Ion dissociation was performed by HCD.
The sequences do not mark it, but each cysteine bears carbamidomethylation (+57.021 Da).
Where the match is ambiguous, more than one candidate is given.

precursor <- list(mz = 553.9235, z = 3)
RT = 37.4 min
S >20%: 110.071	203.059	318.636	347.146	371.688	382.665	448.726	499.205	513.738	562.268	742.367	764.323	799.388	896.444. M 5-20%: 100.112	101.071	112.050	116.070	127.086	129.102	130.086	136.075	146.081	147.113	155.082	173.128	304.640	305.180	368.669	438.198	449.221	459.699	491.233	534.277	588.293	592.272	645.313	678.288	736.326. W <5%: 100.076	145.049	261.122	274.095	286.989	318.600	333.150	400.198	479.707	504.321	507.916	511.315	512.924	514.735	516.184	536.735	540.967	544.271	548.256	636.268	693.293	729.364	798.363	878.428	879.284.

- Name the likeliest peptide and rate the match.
  * [+42.0106]-CAPQHGAPGPGPADASK: firm

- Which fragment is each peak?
  347.146  b6^2
896.444  y10
382.665  b7^2
448.726  y10^2
764.323  b7
318.636  b5^2
110.071  immonium H
799.388  y9
371.688  y8^2
742.367  y8
499.205  b4
155.082  internal PG
147.113  y1
305.180  y3
645.313  y7
129.102  y1-18
588.293  y6
491.233  internal PQHGA
130.086  y1-17
438.198  internal PGPAD
459.699  b9^2
127.086  internal PG-28
101.071  immonium Q
678.288  b14^2
548.256  p-17^3
400.198  y9^2
878.428  y10-18
729.364  y16^2
536.735  b11^2
636.268  b5

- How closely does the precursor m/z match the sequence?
  Theory gives m/z 553.9230; the error is then +0.9 ppm.

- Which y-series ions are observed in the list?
  y1, y3, y6, y7, y8, y9, y10 and y16.

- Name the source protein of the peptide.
  Filamin-A (FLNA, P21333), residues 2543 to 2559.